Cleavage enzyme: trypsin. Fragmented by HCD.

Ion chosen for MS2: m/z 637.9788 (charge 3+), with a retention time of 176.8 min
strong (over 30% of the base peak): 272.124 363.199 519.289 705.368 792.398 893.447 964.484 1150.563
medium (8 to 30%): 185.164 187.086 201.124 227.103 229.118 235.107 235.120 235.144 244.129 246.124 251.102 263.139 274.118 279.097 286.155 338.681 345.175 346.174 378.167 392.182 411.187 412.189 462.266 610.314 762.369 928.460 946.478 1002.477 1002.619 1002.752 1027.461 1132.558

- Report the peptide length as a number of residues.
  It contains 17 residues.

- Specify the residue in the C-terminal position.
  Arginine (R).

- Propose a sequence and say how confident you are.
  {"DGVLDYVWATSWGVSTR": "99%"}

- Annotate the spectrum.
  internal LD-28 (201.124); internal LD (229.118); internal YV-28 (235.144); a_3 (244.129); internal SW-28 (246.124); internal DY-28 (251.102); internal YV (263.139); b_3 (272.124); internal SW (274.118); internal DY (279.097); internal VW (286.155); internal GVST (345.175); y_3-17 (346.174); y_3 (363.199); internal DYV (378.167); internal LDY (392.182); y_4 (462.266); y_5 (519.289); y_6 (705.368); b_7 (762.369); y_7 (792.398); y_8 (893.447); y_9-18 (946.478); y_9 (964.484); y_10-18 (1132.558); y_10 (1150.563)

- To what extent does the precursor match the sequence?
  Calc. m/z 637.9794, error -0.9 ppm.

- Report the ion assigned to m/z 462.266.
  The annotation at m/z 462.266 is y_4, which stands for the last 4 residues (VSTR), charge 1+.

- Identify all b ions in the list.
  b3 and b7.

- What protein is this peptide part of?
  Proline--tRNA ligase (proS, Q8KCD1), residues 246 to 262.